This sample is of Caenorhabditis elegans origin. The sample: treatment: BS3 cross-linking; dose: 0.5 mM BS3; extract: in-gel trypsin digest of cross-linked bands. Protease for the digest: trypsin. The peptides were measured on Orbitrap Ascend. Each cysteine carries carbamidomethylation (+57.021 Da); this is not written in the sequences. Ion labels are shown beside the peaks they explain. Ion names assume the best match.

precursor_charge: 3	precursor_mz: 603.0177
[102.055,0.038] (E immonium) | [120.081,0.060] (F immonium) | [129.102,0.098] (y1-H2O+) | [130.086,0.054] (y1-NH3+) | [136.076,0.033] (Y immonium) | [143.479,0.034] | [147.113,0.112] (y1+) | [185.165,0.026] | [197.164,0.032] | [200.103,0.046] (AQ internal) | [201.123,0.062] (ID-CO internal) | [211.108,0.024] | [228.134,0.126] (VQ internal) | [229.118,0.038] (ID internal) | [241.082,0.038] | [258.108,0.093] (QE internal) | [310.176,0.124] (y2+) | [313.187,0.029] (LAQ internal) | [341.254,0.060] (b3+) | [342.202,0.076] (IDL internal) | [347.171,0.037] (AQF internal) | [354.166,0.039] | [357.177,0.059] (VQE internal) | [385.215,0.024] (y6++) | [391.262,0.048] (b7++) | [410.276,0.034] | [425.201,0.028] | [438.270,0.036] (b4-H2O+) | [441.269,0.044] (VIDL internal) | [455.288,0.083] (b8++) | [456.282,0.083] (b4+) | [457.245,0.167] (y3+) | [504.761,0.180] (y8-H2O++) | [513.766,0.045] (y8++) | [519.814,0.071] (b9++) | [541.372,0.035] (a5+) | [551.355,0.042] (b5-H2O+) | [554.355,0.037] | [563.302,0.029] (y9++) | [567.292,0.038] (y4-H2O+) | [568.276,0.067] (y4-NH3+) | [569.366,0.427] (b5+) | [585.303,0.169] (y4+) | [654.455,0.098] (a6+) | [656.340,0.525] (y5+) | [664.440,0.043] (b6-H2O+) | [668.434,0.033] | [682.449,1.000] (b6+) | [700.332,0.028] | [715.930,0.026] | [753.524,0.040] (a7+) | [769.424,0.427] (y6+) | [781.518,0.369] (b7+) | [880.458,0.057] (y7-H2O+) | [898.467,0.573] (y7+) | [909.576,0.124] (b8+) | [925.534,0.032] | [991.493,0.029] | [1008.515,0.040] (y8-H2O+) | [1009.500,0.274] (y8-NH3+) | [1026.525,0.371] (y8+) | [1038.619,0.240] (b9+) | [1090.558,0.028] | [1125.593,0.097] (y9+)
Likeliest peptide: KVIDLIVQELAQFYK 0.99
Precursor error: +1.2 ppm; Share of listed intensity explained: 94%; Bond coverage: 12 of 14; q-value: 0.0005; Source protein: Condensin complex subunit capg-1 (capg-1, G5EFJ4); Protein positions: 611-625; Precursor neutral mass: 1806.031 Da